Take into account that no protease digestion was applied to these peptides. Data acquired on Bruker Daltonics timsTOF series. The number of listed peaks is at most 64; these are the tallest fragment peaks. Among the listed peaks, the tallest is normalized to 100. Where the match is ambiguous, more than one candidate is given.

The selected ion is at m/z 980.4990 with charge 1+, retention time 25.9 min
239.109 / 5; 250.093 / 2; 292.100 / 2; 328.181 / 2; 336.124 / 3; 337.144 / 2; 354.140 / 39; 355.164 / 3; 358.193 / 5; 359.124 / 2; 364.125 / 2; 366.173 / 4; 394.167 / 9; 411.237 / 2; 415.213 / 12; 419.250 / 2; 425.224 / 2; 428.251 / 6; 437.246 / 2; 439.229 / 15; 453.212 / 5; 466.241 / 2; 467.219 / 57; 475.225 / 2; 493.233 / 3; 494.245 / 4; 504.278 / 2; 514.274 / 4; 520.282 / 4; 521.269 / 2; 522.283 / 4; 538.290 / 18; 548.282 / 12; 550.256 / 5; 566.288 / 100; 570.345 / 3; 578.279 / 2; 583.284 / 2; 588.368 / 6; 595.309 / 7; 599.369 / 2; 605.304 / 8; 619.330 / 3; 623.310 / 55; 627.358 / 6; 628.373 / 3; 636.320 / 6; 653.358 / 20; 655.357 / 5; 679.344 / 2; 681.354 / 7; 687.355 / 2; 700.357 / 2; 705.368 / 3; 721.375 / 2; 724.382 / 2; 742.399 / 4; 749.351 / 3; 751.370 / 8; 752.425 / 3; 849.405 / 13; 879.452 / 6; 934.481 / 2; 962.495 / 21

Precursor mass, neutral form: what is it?
979.492 Da, where the mass equals 1 times (m/z − 1.00728).

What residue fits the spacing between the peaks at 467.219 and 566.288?
Observed difference: 99.069. Matching residue: valine (V). Residue mass: 99.068.

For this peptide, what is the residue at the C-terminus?
Leucine or isoleucine [L/I].

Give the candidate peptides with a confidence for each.
THDLVGPEL
How sure: 0.99
Alternative assignments: none found

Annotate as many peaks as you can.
{"b5": 566.288, "b4": 467.219, "b6": 623.310, "b3": 354.140, "precursor-18": 962.495, "a5": 538.290, "a4": 439.229, "b8": 849.405, "y4": 415.213, "b5-18": 548.282, "b6-18": 605.304, "a6": 595.309, "y6": 627.358, "y8": 879.452, "y3": 358.193, "b2": 239.109, "y5": 514.274, "y7": 742.399, "HDL internal": 366.173, "DLV internal": 328.181, "y7-18": 724.382}

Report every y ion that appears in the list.
y3, y4, y5, y6, y7 and y8.